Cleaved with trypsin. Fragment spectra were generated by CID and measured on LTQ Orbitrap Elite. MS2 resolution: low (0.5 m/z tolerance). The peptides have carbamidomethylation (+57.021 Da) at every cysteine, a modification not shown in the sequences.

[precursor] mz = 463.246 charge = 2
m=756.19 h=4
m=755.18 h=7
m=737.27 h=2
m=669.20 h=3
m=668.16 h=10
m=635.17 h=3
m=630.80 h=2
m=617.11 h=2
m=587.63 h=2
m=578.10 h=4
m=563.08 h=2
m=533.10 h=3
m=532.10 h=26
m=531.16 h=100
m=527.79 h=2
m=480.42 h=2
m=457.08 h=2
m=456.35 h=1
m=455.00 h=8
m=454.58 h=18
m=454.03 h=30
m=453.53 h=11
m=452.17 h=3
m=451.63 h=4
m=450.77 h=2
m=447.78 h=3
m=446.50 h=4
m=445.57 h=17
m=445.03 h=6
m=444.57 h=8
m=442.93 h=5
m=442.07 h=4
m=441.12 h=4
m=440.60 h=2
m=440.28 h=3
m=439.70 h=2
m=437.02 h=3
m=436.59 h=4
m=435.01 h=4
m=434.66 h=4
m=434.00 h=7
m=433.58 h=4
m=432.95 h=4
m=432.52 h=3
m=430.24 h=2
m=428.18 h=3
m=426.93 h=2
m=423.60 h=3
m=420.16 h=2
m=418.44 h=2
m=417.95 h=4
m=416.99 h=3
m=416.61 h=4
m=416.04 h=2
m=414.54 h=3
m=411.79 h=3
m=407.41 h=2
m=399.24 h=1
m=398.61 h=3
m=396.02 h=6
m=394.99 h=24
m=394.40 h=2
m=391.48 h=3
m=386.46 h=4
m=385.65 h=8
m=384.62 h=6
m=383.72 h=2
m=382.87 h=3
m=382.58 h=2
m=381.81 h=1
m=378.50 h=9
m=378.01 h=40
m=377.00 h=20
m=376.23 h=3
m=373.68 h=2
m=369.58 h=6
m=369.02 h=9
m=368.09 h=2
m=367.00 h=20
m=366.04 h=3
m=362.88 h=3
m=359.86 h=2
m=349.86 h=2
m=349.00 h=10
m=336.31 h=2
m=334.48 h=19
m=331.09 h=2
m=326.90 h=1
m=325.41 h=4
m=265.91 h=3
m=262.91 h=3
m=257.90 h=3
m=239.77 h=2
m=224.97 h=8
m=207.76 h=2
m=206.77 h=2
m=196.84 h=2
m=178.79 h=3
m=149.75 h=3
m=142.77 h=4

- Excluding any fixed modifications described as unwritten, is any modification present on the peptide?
  No.

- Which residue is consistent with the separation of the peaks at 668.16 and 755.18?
  The gap is 87.02, which matches serine (S), residue mass 87.03.

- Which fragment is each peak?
  434.00 [y4] | 531.16 [y5 +P] | 668.16 [y6 +H] | 334.48 [y6(2+)] | 755.18 [y7 +S] | 378.01 [y7(2+)] | 257.90 [b3 +GLS] | 394.99 [b4 +H] | 416.99 [y4-17] | 369.02 [y7-18(2+)] | 377.00 [b4-18] | 367.00 [a4 or b8-18(2+)] | 454.03 [parent-18(2+)] | 396.02 [b4 M+1] | 532.10 [y5 M+1] | 669.20 [y6 M+1] | 756.19 [y7 M+1]

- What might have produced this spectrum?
  GLSHPATSR
Conf.: 0.99

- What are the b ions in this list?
  b3 and b4.

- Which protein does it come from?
  NAD(P) transhydrogenase subunit beta (A4A59_06615, A0A154ISH1, Rhizobium leguminosarum), residues 22 to 30; it is shared, with other genes numbering 16.

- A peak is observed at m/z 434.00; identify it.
  The ion y4 gives the peak at m/z 434.00; it corresponds to the last 4 residues (ATSR), charge 1+.

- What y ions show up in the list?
  y4, y5, y6 and y7.